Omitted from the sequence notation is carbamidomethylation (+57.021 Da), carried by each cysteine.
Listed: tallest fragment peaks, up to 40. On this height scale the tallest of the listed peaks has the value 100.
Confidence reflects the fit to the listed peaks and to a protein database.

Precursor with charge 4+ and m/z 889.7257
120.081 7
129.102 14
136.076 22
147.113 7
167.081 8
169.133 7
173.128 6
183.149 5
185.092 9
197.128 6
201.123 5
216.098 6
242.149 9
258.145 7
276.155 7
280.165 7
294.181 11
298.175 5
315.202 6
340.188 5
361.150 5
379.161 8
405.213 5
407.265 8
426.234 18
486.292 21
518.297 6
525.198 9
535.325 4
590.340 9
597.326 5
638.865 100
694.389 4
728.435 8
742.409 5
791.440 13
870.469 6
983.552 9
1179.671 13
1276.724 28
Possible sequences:
#1 QSYYLQTQDPIKLFEPSLQPPVIQQQPLEK [strong]
Formula: C164H255N39O49
Matched intensity: 94%
Measured neutral mass: 3554.874 Da
Peaks accounted for:
120.081 7 imm. F
129.102 14 y1-H2O
136.076 22 imm. Y
147.113 7 y1
167.081 8 int PS-H2O
169.133 7 int PV-CO
173.128 6 int SL-CO
183.149 5 n/a
185.092 9 int PS
197.128 6 int PV
201.123 5 int SL
216.098 6 b2
242.149 9 int LQ
258.145 7 y2-H2O
276.155 7 y2
280.165 7 int PSL-H2O
294.181 11 int PPV
298.175 5 int PSL
315.202 6 n/a
340.188 5 int PLE
361.150 5 b3-H2O
379.161 8 b3
405.213 5 int YLQ
407.265 8 int PPVI
426.234 18 int PSLQ
486.292 21 y4
518.297 6 int KLFE
525.198 9 b4-NH3
535.325 4 int PPVIQ
590.340 9 y10++
597.326 5 y5-NH3
638.865 100 y11++
694.389 4 int PVIQQQ
728.435 8 int PIKLFE
742.409 5 y6
791.440 13 n/a
870.469 6 y7
983.552 9 y8
1179.671 13 y10
1276.724 28 y11

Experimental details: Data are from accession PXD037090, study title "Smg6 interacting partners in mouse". The sample derives from Mus musculus. Recorded for this sample: material: testis lysate; treatment: immunoprecipitation with anti-SMG7. Digestion protease: trypsin. Peptides were fragmented with HCD and the spectra were recorded on LTQ Orbitrap Elite.